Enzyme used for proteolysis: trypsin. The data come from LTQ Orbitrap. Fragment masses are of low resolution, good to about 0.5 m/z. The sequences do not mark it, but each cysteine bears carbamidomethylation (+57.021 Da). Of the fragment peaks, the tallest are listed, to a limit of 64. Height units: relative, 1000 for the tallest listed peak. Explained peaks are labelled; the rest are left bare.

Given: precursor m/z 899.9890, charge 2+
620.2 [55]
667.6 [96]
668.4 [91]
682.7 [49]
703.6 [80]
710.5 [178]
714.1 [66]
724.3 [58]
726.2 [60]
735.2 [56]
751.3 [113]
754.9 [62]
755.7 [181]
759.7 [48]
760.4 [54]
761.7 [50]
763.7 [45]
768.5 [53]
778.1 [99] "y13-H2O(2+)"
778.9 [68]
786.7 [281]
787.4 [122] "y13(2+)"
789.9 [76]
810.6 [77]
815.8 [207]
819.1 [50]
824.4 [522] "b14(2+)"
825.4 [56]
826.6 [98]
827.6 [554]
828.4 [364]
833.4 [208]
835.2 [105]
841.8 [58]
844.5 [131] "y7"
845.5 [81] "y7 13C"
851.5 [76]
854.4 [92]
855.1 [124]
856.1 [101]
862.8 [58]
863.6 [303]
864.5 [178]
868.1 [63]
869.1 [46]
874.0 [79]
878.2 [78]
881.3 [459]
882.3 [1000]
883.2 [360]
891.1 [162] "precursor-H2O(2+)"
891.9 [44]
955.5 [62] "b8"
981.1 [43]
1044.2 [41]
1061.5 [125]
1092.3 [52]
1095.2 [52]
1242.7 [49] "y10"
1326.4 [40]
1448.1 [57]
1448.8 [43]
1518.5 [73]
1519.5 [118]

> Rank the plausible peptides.
LITQTFNHHNQLAQK(+6)
Confidence: high
Next best: none found

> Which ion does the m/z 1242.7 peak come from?
m/z 1242.7 represents y10, namely the last 10 residues (FNHHNQLAQK), charge 1+.

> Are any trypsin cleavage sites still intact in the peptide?
None were missed.